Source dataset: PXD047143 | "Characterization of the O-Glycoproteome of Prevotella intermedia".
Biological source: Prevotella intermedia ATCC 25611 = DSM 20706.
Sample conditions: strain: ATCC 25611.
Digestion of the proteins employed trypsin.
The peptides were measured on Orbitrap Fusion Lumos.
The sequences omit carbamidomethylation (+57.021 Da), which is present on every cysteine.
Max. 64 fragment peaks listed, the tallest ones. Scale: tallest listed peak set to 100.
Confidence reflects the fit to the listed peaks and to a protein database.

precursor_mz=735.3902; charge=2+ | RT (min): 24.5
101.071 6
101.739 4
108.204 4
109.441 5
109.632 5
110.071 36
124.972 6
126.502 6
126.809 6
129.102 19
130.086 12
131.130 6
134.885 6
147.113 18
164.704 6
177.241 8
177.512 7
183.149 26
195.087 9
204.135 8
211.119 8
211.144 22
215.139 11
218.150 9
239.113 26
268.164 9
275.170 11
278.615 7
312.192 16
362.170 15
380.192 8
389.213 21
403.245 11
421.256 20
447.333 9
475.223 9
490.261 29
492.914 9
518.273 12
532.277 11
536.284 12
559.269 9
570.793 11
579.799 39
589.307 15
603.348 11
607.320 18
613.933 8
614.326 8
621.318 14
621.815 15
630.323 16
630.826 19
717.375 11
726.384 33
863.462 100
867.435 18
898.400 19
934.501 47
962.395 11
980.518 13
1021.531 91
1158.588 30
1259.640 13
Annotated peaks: 147.11: y1 +K | 218.15: y2 +A | 275.17: y3 +G | 389.21: y4 +N | 490.26: y5 +T | 603.35: y6 +L | 863.46: y8 +PY | 934.50: y9 +A | 1021.53: y10 +S | 1158.59: y11 +H | 579.80: y11++ | 1259.64: y12 +T | 630.32: y12++ | 211.14: b2 +PL | 312.19: b3 +T | 536.28: b5 +HS | 607.32: b6 +A | 867.44: b8 +PY | 980.52: b9 +L | 129.10: y1-H2O | 130.09: y1-NH3 | 570.79: y11-H2O++ | 621.32: y12-H2O++ | 621.82: y12-NH3++ | 518.27: b5-H2O | 589.31: b6-H2O | 532.28: b10-H2O++ | 183.15: a2 | 726.38: precursor-H2O++ | 211.12: int(TH-CO) | 215.14: int(LT) | 239.11: int(TH) | 110.07: imm. H | 630.83: y12++ isotope
Likeliest peptide: PLTHSAPYLTNGAK
Estimated confidence: confident, 99%
Mods: none | Theoretical neutral mass: 1468.7674 Da | Share of listed intensity explained: 76% | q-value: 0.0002 | Precursor neutral mass: 1468.766 Da | Specificity: one end was not made by the enzyme